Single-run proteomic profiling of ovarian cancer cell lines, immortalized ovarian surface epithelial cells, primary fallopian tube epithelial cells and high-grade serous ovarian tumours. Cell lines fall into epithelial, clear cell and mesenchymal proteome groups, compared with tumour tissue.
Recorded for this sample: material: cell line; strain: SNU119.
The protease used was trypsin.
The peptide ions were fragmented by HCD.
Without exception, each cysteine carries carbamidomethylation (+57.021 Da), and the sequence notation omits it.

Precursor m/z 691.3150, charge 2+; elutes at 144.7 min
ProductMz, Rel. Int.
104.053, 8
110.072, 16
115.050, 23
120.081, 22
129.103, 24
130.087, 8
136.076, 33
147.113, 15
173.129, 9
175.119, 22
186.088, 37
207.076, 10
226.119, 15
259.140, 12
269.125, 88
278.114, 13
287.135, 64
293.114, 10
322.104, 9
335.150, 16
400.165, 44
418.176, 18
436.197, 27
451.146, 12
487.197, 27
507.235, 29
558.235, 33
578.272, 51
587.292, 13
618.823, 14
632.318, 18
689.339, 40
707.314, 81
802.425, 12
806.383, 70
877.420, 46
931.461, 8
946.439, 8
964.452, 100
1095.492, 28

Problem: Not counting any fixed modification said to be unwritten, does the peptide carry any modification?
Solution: Yes (carbamylation on the N-terminus).

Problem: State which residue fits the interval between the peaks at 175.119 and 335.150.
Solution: Observed 160.031, residue mass 160.031, matched to cysteine (C) with carbamidomethylation.

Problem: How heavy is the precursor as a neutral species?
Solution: Subtract 1.00728 from the m/z and multiply the result by 2: 1380.615 Da.

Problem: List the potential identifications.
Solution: (carb)-AATMSAVEAATCR
Estimated probability: 0.99
Close rivals: n/a

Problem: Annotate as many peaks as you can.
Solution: 104.053 = imm(M) | 115.050 = b1+ | 175.119 = y1+ | 186.088 = b2+ | 259.140 = a3+ | 269.125 = b3-H2O+ | 287.135 = b3+ | 335.150 = y2+ | 400.165 = b4-H2O+ | 418.176 = b4+ | 436.197 = y3+ | 487.197 = b5-H2O+ | 507.235 = y4+ | 558.235 = b6-H2O+ | 578.272 = y5+ | 707.314 = y6+ | 806.383 = y7+ | 877.420 = y8+ | 946.439 = b10+ | 964.452 = y9+ | 1095.492 = y10+

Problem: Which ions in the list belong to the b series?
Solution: b1, b2, b3, b4 and b10.

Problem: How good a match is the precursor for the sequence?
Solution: Expected m/z 691.3136; deviation +2.1 ppm.

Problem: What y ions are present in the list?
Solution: y1, y2, y3, y4, y5, y6, y7, y8, y9 and y10.

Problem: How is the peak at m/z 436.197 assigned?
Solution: The peak at m/z 436.197 comes from y3+, that is, the last 3 residues (TCR), charge 1+.